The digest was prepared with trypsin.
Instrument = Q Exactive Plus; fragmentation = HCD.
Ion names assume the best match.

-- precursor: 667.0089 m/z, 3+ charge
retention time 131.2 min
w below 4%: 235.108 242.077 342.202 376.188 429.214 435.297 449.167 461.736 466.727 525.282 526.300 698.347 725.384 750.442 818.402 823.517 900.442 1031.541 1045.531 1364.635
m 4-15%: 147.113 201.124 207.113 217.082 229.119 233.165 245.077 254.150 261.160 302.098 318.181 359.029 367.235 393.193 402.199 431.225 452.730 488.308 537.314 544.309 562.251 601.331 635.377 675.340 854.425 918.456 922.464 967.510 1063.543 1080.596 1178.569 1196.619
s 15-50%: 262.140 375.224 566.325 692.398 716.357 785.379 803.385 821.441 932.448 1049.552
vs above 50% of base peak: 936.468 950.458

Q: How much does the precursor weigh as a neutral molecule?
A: 1998.005 Da, from (m/z − 1.00728) × 3.

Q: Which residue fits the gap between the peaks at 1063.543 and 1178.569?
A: The spacing comes out at 115.026. That corresponds to aspartate (D), residue mass 115.027.

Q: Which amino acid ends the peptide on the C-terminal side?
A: Residue: lysine (K).

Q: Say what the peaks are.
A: 147.113 is y1 +K; 262.140 is y2 +D; 375.224 is y3 +L; 488.308 is y4 +L; 635.377 is y5 +F; 692.398 is y6 +G; 821.441 is y7 +E; 936.468 is y8 +D; 1049.552 is y9 +L; 525.282 is y9^2; 1196.619 is y10 +F; 431.225 is b5; 544.309 is b6 +L; 601.331 is b7 +G; 716.357 is b8 +D; 803.385 is b9 +S; 402.199 is b9^2; 950.458 is b10 +F; 1063.543 is b11 +L; 1178.569 is b12 +D; 1364.635 is b14 +EG; 918.456 is y8-H2O; 1031.541 is y9-H2O; 207.113 is b5-H2O^2; 526.300 is b6-H2O; 698.347 is b8-H2O; 785.379 is b9-H2O; 393.193 is b9-H2O^2; 932.448 is b10-H2O; 466.727 is b10-H2O^2; 1045.531 is b11-H2O; 922.464 is a10; 201.124 is LD-CO internal; 217.082 is DE-CO internal; 229.119 is LD internal; 233.165 is FL-CO internal; 235.108 is SF internal; 245.077 is DE internal; 261.160 is FL internal; 302.098 is DEG internal; 318.181 is GFL internal; 342.202 is LLD internal; 376.188 is FLD internal; 449.167 is DEGF internal

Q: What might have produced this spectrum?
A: KSGGTLGDSFLDEGFLLDK
ID confidence: near certain, 99%

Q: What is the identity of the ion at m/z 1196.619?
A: m/z 1196.619 is identified as y10, representing the last 10 residues (FLDEGFLLDK), charge 1+.

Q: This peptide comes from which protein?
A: T-complex protein 1 subunit beta (CCT2, Q9W392), residues 204 to 222.

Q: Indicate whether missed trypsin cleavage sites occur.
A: Uncut after K1; total 1.